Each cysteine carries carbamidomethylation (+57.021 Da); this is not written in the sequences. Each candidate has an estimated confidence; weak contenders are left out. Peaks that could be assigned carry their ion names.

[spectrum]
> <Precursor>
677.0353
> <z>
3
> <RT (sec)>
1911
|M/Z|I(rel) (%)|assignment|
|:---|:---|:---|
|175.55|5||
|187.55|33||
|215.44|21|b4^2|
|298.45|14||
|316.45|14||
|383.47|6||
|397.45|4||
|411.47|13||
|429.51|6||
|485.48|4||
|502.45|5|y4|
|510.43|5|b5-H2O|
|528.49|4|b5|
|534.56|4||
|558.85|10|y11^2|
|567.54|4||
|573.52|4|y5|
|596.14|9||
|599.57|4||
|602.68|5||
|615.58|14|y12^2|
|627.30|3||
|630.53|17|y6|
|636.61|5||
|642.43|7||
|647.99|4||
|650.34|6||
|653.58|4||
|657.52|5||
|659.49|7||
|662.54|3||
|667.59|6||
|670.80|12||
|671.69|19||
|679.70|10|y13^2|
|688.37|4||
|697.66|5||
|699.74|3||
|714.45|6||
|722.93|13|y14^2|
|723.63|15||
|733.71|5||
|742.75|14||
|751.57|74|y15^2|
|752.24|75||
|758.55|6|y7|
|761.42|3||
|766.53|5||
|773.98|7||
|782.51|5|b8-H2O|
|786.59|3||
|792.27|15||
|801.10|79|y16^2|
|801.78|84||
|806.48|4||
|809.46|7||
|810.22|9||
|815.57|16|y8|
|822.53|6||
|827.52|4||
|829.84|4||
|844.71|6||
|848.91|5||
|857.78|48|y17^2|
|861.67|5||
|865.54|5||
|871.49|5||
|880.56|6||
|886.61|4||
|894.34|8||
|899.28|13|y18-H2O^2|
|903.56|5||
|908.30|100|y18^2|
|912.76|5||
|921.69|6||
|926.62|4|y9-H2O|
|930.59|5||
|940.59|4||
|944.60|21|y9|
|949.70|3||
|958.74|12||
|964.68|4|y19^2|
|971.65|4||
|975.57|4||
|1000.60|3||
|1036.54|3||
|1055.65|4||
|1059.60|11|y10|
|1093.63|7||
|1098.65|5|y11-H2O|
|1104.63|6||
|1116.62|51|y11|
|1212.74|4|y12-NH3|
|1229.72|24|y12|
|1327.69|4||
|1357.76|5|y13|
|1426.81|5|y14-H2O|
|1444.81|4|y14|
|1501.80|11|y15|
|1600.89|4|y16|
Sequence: TLTIVGSQLGDEGKGALVDR - near certain
Modifications: none
Elemental formula: C86H149N25O31
Calculated monoisotopic mass: 2028.0851 Da
Bond coverage: 16 of 19
Measured neutral mass: 2028.084 Da
Order not fixed by the main ion series: L17-R20

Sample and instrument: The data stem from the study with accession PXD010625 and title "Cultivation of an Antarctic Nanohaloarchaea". Sample details: run type: fraction series; organism: Candidatus Nanohaloarchaeum antarcticus with Halorubrum lacusprofundi (enrichment co-culture); material: cells (whole cell protein extract); extract: SDS-PAGE gel slice, in-gel trypsin digest; fraction: gel slice 52-95 kDa. Proteolysis was carried out with trypsin. Instrument = Orbitrap Fusion Lumos. MS2 resolution: low (0.5 m/z tolerance).